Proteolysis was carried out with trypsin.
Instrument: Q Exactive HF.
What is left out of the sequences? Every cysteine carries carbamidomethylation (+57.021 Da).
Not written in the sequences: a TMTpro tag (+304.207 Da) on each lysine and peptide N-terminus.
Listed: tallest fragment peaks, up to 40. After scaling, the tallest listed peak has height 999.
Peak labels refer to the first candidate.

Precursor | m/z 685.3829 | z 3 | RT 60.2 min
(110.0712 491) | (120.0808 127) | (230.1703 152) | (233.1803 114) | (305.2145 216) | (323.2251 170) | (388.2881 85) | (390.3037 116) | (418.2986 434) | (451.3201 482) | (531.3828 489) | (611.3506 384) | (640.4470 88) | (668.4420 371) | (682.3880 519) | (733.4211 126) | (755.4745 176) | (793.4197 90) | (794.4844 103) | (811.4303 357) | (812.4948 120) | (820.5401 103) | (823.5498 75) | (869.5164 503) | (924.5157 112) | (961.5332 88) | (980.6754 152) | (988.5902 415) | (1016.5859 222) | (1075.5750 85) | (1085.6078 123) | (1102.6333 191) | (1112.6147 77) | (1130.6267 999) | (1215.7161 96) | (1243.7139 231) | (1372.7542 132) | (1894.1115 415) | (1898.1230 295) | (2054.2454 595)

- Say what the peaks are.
  110.0712 -> imm. H, 120.0808 -> imm. F, 305.2145 -> cleaved tag, 390.3037 -> a1, 418.2986 -> b1, 451.3201 -> y1, 531.3828 -> b2, 611.3506 -> y2, 640.4470 -> a3, 668.4420 -> b3, 682.3880 -> y3, 755.4745 -> b4, 793.4197 -> y4-H2O, 794.4844 -> b5-H2O, 811.4303 -> y4, 812.4948 -> b5, 869.5164 -> b6, 924.5157 -> y5, 988.5902 -> a7, 1016.5859 -> b7, 1102.6333 -> a8, 1112.6147 -> b8-H2O, 1130.6267 -> b8, 1215.7161 -> a9, 1243.7139 -> b9, 1372.7542 -> b10

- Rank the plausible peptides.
    IIHSGGFNLEACK (confidence 99%)

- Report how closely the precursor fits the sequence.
  The calculated m/z is 685.3831, so the error is -0.3 ppm.

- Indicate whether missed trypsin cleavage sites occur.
  None.